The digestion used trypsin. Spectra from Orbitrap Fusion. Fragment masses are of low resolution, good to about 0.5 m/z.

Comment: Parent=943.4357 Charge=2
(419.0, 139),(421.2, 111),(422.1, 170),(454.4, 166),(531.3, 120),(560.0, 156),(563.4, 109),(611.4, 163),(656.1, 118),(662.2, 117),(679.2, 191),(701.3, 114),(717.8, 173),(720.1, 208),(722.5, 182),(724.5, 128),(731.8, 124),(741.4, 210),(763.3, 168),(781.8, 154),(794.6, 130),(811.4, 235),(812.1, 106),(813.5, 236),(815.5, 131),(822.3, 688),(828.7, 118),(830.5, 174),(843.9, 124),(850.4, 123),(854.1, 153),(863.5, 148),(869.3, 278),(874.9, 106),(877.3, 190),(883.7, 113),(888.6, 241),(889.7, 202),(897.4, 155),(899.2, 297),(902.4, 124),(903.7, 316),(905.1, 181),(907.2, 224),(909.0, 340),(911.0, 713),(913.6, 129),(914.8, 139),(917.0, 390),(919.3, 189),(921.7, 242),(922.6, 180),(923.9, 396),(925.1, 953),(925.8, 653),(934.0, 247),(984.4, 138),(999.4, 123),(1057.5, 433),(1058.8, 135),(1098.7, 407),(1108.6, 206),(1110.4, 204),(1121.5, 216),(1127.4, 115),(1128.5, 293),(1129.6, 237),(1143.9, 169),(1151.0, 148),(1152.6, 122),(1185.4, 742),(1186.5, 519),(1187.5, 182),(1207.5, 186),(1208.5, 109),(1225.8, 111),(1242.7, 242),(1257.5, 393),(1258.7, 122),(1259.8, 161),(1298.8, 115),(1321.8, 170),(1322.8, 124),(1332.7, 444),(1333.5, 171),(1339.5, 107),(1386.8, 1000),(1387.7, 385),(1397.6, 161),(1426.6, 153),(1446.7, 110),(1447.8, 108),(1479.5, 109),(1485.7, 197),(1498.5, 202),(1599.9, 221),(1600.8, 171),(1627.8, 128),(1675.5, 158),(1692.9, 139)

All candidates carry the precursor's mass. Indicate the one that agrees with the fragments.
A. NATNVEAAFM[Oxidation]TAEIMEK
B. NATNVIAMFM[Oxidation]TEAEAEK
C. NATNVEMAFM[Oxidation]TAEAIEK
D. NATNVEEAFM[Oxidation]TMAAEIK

Answer: D
Matching the b and y ions to the spectrum gives 8 for A, 6 for B, 8 for C and 11 for D.

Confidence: 98%
What each peak is:
m/z 531.3: y5+
m/z 611.4: b6-H2O+
m/z 662.2: y6+
m/z 741.4: b7-NH3+
m/z 763.3: y7+
m/z 811.4: b8-H2O+
m/z 1057.5: y9+
m/z 1128.5: y10+
m/z 1129.6: y10+ isotope
m/z 1207.5: b11-NH3+
m/z 1208.5: b11-NH3+ isotope
m/z 1257.5: y11+
m/z 1258.7: y11+ isotope
m/z 1386.8: y12+
m/z 1387.7: y12+ isotope
m/z 1426.6: b13+
m/z 1479.5: b14-H2O+
m/z 1485.7: y13+
m/z 1599.9: y14+
m/z 1600.8: y14+ isotope